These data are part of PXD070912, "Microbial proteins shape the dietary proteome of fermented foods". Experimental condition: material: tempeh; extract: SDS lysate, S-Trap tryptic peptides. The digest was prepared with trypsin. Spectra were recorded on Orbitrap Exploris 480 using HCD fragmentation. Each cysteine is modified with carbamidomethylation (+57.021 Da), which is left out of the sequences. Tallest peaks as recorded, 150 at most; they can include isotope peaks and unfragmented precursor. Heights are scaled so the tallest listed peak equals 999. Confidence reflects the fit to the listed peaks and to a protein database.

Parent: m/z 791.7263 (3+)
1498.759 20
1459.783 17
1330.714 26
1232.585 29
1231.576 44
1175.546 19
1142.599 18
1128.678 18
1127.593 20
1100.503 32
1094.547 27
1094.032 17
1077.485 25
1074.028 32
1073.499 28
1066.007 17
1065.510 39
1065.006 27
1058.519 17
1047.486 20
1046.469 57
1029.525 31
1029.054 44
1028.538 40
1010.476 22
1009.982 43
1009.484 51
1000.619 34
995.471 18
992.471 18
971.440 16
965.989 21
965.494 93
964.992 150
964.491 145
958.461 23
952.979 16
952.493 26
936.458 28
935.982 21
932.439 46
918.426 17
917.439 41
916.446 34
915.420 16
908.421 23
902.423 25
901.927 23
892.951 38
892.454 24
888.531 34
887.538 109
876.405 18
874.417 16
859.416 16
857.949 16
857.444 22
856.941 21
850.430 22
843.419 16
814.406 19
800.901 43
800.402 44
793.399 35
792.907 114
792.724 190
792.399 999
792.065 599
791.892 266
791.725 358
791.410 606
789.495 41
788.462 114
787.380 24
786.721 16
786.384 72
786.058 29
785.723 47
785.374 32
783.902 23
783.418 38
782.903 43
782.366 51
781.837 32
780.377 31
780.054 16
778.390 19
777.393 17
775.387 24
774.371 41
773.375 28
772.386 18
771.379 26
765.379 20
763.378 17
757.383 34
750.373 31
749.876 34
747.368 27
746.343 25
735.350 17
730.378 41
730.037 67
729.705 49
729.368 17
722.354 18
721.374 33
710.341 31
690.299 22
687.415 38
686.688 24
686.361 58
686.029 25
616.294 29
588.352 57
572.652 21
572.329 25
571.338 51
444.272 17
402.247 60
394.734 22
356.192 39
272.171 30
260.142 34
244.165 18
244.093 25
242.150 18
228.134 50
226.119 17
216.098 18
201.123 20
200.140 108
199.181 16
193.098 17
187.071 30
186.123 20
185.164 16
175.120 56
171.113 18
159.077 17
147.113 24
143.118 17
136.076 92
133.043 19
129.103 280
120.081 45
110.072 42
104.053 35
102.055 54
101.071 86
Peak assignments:
175.120	y1 +R
272.171	y2 +P
571.338	y4 +LW
686.361	y5 +D
917.439	y7 +CA
1046.469	y8 +E
1231.576	y10 +GK
616.294	y10(2+)
721.374	y12(2+) +PI
1498.759	y13 +G
749.876	y13(2+)
800.402	y14(2+) +T
856.941	y15(2+) +I
892.454	y16(2+) +A
935.982	y17(2+) +S
964.491	y18(2+) +G
1028.538	y19(2+) +K
686.029	y19(3+)
729.705	y20(3+) +M
187.071	b2 +GE
774.371	b8
932.439	b10 +TG
1142.599	b12 +PI
901.927	b18(2+)
958.461	b19(2+) +L
915.420	b10-NH3
159.077	a2
785.723	precursor-H2O(3+)
791.725	precursor(3+)
216.098	internal GSA
102.055	E immonium
104.053	M immonium
133.043	C(cam) immonium
730.037	y20(3+) 13C
730.378	y20(3+) 13C2
750.373	y13(2+) 13C
786.058	precursor-H2O(3+) 13C
792.065	precursor(3+) 13C
792.399	precursor(3+) 13C2
800.901	y14(2+) 13C
857.444	y15(2+) 13C
857.949	y15(2+) 13C2
892.951	y16(2+) 13C
902.423	b18(2+) 13C
964.992	y18(2+) 13C
965.494	y18(2+) 13C2
965.989	y18(2+) 13C3
1232.585	y10 13C
Candidates:
* GEMKGSAITGPIGKECADLWPR - secure
Modified residues: only the fixed ones
Calculated monoisotopic mass: 2372.1617 Da
Precursor error: -1.9 ppm
Cleavages seen: 17 of 21
Neutral mass: 2372.157 Da